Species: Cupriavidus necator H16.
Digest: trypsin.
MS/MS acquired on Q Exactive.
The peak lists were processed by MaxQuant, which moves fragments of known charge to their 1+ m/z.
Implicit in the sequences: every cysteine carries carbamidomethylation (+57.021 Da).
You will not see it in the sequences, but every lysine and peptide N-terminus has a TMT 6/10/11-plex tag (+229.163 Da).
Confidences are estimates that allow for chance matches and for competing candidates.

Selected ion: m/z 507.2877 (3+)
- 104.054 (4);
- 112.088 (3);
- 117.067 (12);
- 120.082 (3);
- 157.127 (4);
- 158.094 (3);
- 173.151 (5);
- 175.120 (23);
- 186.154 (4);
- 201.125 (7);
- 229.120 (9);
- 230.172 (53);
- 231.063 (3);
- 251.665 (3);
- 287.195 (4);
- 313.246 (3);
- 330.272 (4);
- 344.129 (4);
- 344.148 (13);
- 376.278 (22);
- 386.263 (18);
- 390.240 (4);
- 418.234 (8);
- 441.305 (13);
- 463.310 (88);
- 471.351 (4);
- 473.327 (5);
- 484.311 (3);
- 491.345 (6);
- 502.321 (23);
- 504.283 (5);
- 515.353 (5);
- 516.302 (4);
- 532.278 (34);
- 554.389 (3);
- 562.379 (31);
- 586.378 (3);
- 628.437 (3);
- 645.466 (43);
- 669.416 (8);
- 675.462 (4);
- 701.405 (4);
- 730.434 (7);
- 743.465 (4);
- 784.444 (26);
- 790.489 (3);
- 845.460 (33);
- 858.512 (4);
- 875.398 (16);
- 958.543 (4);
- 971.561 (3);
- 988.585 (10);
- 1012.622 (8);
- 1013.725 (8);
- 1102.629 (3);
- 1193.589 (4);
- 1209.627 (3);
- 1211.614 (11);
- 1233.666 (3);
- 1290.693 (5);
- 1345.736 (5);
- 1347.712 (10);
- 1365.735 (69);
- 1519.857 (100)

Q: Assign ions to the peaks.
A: p = 1519.86, intact tag = 230.17, y3 = 645.47, b3 = 532.28, y1 = 175.12, b6 = 875.40, y6 = 988.59, b2 = 418.23, y2-NH3 = 515.35, a3 = 504.28, b8 = 1345.74, y4-NH3 = 743.47, b1 = 287.20, int PMD = 344.13, a2 = 390.24, M immonium = 104.05, y7 = 1102.63, y8 = 1233.67, y6-NH3 = 971.56, int DLK = 586.38, R-NH3 immonium = 112.09, y3-NH3 = 628.44, y1-NH3 = 158.09

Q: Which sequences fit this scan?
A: {"GMNPMDLKR": 0.99}

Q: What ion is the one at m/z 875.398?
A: m/z 875.398 represents b6, namely the first 6 residues (GMNPMD), charge 1+.